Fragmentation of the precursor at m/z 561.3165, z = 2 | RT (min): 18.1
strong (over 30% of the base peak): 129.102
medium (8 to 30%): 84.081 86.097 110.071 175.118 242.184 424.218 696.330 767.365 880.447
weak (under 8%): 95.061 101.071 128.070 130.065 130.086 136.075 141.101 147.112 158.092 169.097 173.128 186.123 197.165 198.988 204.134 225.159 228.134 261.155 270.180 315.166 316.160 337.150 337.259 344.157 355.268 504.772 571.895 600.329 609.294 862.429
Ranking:
* IKLASGQYGGK (0.99)
Calculated mass: 1120.6241 Da
Precursor error: -5.0 ppm
Explained intensity: 77%
Species: Nitrospira moscoviensis
Observed mass: 1120.618 Da
Residues whose order the peaks leave open: G6-Q7
Peaks accounted for: 84.081 = K-NH3 immonium | 86.097 = L/I immonium | 101.071 = Q immonium | 129.102 = y1-H2O+ | 130.086 = y1-NH3+ | 136.075 = Y immonium | 147.112 = y1+ | 186.123 = y2-H2O+ | 204.134 = y2+ | 225.159 = b2-NH3+ | 242.184 = b2+ | 261.155 = y3+ | 337.259 = b3-H2O+ | 344.157 = int(ASGQ) | 355.268 = b3+ | 424.218 = y4+ | 504.772 = y10++ | 609.294 = y6+ | 696.330 = y7+ | 767.365 = y8+ | 862.429 = y9-H2O+ | 880.447 = y9+

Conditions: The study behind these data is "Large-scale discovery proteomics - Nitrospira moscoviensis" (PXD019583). The material is from Nitrospira moscoviensis. Sample details: run type: fraction series; strain: M-1; genome: NZ_CP011801.1; material: cells; medium: NOB mineral salts medium with nitrite; setting: membrane bioreactor, steady state; extract: soluble protein fraction, high pH reversed-phase fractionated; fraction: high pH fraction 3. Digest: trypsin. Acquisition instrument: Q Exactive.